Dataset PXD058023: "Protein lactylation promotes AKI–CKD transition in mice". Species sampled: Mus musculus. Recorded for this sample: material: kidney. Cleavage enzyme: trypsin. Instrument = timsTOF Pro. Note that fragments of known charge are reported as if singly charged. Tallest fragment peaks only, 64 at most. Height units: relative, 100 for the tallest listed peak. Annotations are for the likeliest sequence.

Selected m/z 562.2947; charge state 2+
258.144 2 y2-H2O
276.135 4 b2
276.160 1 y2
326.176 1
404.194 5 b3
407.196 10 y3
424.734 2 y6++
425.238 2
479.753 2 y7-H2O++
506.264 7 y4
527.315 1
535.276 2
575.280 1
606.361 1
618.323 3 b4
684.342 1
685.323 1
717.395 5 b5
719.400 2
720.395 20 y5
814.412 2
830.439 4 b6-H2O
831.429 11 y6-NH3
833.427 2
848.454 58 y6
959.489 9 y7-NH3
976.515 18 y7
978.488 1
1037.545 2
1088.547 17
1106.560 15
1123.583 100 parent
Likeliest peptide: FQQK[hydroxyisobutyryl]VMEK
Chance of being right: 0.90
Alternative assignments: n/a
Chemical formula: C50H82N12O15S | Calculated monoisotopic mass: 1122.5743 Da | Matched intensity: 84% | Bond coverage: 6 of 7 | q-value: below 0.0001 | Neutral mass: 1122.575 Da | Order taken from the database: E7-K8